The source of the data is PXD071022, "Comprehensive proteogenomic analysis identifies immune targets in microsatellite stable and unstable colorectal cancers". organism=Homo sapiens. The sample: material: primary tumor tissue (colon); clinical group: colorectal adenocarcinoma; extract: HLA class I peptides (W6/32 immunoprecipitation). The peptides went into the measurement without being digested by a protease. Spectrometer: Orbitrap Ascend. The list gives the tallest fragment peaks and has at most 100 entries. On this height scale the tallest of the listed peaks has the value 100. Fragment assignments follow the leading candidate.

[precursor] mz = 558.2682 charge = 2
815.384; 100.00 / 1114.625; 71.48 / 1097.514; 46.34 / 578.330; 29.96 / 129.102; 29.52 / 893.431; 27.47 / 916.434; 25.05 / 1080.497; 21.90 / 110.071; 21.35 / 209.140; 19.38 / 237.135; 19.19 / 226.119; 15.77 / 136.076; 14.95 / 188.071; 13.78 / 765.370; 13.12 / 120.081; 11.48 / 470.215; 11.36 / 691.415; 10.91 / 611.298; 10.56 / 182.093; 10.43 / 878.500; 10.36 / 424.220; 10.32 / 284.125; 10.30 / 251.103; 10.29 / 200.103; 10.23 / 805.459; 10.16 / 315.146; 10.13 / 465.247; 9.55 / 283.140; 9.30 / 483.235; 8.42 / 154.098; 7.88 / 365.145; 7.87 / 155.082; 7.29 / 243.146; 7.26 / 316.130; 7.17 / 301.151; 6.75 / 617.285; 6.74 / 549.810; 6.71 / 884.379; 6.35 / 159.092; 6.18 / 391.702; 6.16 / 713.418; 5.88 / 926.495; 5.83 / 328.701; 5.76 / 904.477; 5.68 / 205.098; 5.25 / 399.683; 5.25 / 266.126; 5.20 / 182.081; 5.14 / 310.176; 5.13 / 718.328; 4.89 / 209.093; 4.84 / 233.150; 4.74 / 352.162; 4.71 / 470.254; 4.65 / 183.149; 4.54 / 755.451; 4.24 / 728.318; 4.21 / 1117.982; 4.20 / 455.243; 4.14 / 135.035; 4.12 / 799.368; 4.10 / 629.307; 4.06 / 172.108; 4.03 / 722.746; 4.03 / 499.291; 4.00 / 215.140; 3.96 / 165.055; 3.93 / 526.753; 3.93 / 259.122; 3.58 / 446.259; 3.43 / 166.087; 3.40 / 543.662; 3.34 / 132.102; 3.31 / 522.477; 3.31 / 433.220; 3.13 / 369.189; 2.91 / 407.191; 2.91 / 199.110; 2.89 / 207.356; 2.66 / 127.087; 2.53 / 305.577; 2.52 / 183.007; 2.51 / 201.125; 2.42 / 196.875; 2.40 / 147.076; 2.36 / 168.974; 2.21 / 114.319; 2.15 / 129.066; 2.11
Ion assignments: 205.10: y1 +W; 470.22: y3 +HQ; 617.29: y4 +F; 718.33: y5 +T; 815.38: y6 +P; 916.43: y7 +T; 200.10: b2 +QA; 301.15: b3 +T; 315.15: y2-H2O; 316.13: y2-NH3; 399.68: y6-NH3++; 182.09: b2-H2O; 283.14: b3-H2O; 284.13: b3-NH3; 765.37: b7-H2O; 893.43: b8-H2O; 172.11: a2; 483.24: internal PTFH; 611.30: internal PTFHQ; 110.07: H immonium; 120.08: F immonium; 159.09: W immonium
Leading candidate: QATPTFHQW
Assignment confidence: 99%
Runners-up: none
Chemical formula: C52H70N14O14
Error: +2.0 ppm
Bonds covered: 6 of 8
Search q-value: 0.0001
Protein's organism: Homo sapiens
Observed mass: 1114.522 Da
Probable second peptide in the scan: HVDLLINKY, charge 2, m/z 557.82; its peaks: 182.08: y1; 237.14: b2; 310.18: y2; 352.16: b3; 424.22: y3; 465.25: b4; 578.33: b5; 691.42: b6; 805.46: b7; 878.50: y7